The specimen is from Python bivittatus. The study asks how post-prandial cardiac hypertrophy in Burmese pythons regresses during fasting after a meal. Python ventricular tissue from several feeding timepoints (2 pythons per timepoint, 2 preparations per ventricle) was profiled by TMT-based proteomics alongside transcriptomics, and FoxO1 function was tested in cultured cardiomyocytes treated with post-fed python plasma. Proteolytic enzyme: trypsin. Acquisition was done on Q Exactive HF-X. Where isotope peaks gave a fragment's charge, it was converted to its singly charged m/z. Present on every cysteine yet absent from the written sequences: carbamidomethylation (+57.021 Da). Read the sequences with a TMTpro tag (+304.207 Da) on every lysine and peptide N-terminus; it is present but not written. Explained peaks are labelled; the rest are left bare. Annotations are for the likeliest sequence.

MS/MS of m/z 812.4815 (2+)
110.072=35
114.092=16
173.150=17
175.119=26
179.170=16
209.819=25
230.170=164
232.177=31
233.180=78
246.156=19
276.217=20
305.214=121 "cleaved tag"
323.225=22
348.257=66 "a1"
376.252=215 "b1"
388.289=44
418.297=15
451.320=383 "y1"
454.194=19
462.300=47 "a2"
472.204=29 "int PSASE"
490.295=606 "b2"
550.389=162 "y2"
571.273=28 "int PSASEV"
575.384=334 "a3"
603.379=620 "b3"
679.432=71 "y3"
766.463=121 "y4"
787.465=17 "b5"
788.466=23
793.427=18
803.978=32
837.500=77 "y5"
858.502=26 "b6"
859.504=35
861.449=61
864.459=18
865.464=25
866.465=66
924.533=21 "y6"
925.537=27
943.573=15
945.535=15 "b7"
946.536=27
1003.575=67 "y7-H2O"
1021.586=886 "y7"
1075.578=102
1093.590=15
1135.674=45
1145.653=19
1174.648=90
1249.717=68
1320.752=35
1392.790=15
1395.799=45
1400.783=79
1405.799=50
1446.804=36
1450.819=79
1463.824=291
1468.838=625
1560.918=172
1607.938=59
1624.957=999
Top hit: ANIPSASEVK, probability 0.99
Modifications: only the fixed ones
Elemental formula: C59[13C]14H124N14[15N]4O22
Intensity explained: 51%
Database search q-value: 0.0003
Protein: Titin (TTN, A0A9F5I8Y1)
Protein positions: 32186-32195
Neutral mass: 1622.948 Da